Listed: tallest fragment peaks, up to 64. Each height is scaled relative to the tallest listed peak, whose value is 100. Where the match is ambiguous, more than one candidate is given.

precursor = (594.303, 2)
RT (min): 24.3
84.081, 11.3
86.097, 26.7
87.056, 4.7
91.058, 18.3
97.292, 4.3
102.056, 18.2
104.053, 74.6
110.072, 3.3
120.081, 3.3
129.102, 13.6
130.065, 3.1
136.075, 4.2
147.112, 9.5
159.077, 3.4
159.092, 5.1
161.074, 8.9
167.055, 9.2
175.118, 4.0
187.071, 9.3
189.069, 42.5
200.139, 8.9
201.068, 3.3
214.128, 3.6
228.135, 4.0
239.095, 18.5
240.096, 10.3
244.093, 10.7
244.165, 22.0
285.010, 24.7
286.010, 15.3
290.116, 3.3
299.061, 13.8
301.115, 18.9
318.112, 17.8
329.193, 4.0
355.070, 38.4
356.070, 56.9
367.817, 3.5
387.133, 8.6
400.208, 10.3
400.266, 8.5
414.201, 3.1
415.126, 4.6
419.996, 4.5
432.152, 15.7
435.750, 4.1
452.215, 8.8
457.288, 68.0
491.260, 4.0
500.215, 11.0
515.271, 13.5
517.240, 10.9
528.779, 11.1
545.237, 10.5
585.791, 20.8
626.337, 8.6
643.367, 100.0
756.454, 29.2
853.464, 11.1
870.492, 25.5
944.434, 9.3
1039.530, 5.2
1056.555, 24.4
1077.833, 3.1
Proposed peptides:
1. MGENLWGRPK (0.99)
Mods: none | Bonds covered: 9 of 9 | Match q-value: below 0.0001 | Source protein: Small ribosomal subunit protein uS4 (rpsD, B8H053) | Protein positions: 15-24 | Taxon: Caulobacter vibrioides | Precursor neutral mass: 1186.591 Da | Order not fixed by the main ion series: none
Fragment assignments: 147.112 = y1; 244.165 = y2; 400.266 = y3; 457.288 = y4; 643.367 = y5; 756.454 = y6; 870.492 = y7; 435.750 = y7^2+; 1056.555 = y9; 528.779 = y9^2+; 189.069 = b2; 318.112 = b3; 432.152 = b4; 545.237 = b5; 944.434 = b8; 129.102 = y1-18; 626.337 = y5-17; 853.464 = y7-17; 491.260 = y8-18^2+; 1039.530 = y9-17; 415.126 = b4-17; 161.074 = a2; 290.116 = a3; 517.240 = a5; 585.791 = parent-17^2+; 159.077 = int(GE-28); 187.071 = int(GE); 200.139 = int(NL-28); 214.128 = int(GR); 228.135 = int(NL); 244.093 = int(EN); 301.115 = int(GEN); 400.208 = int(WGR); 84.081 = Imm-K-17; 86.097 = Imm-L/I; 87.056 = Imm-N; 102.056 = Imm-E; 104.053 = Imm-M; 159.092 = Imm-W

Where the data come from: In terms of species, the sample is from Caulobacter vibrioides. Experimental condition: strain: NA1000 derivative; material: cells; extract: anti-FLAG co-immunoprecipitation after formaldehyde crosslinking. Enzyme: trypsin. Note that the data were acquired on Q Exactive Plus with HCD fragmentation.